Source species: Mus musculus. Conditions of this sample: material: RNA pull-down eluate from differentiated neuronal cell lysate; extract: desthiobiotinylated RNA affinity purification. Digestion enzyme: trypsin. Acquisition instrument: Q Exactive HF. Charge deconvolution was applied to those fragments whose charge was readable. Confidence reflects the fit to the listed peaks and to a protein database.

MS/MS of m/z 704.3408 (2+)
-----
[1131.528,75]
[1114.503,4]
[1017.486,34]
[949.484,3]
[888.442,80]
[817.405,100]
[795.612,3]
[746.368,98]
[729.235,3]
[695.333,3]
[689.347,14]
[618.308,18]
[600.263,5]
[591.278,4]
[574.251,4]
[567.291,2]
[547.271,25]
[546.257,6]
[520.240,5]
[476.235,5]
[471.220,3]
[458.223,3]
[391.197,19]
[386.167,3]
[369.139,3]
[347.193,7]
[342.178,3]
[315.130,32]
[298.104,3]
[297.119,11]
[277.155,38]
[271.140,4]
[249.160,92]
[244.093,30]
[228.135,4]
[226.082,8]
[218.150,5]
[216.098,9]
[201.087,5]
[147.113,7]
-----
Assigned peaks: {"y1": 147.11, "EA internal": 201.09, "NE-CO internal": 216.10, "y2": 218.15, "NE-H2O internal": 226.08, "LN internal": 228.14, "NE internal": 244.09, "a2": 249.16, "AAGA internal": 271.14, "b2": 277.16, "NEA-H2O internal": 297.12, "NEA internal": 315.13, "y3": 347.19, "NEAA internal": 386.17, "b3": 391.20, "y4-H2O": 458.22, "y4": 476.24, "b4": 520.24, "y5": 547.27, "b5-NH3": 574.25, "b5": 591.28, "y6": 618.31, "y7": 689.35, "prec-H2O(2+)": 695.33, "y8": 746.37, "y9": 817.41, "y10": 888.44, "y11": 1017.49, "y12-NH3": 1114.50, "y12": 1131.53}
Proposed peptide: YLNEAAGAAAEEAK
Reliability: 99%
Competing matches: nothing close
Modified residues: none | Molecular formula: C60H94N16O23 | Theoretical neutral mass: 1406.6678 Da | Error: -0.5 ppm | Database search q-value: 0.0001 | From protein: 5'-3' exoribonuclease 1 (Xrn1, P97789) | Residues: 369-382 | Taxon: Mus musculus | Observed mass: 1406.667 Da